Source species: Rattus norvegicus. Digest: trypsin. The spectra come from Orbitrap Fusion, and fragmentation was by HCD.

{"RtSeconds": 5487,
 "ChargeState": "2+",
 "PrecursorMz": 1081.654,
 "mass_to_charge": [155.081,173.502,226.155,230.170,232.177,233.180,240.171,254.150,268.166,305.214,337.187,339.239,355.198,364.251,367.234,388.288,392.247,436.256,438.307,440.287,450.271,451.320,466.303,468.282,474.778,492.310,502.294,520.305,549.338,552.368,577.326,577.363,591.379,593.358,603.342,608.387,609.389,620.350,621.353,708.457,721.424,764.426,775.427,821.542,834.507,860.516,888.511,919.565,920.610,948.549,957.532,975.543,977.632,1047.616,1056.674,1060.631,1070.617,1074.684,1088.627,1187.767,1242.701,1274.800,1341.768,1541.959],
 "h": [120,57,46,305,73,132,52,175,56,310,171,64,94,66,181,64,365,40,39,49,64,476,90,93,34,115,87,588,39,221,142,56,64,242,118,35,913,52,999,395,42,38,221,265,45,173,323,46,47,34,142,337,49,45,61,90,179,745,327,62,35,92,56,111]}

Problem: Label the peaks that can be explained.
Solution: b(3) (621.353), y(3) (609.389), y(8) (1074.684), b(2) (520.305), y(1) (451.320), y(4) (708.457), b(1) (392.247), b(7) (975.543), b(8) (1088.627), b(6) (888.511), tag ion (305.214), y(5) (821.542), a(3) (593.358), y(2) (552.368), b(5) (775.427), int. LPGV (367.234), b(8)-H2O (1070.617), int. PGV (254.150), a(6) (860.516), b(7)-H2O (957.532), int. PG (155.081), b(3)-H2O (603.342), a(2) (492.310), y(13) (1541.959), int. PGIS (355.198), int. PGISL (468.282), y(10) (1274.800), int. PGVLV (466.303), a(8) (1060.631), b(2)-H2O (502.294), a(1) (364.251), y(3)-H2O (591.379), y(9) (1187.767), y(8)-H2O (1056.674), b(11) (1341.768), int. PGI (268.166), y(7) (977.632), y(6) (920.610), b(10) (1242.701)

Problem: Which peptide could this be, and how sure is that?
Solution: [TMTpro]-SQTPGISLPGVLVGTK[TMTpro], probability 0.99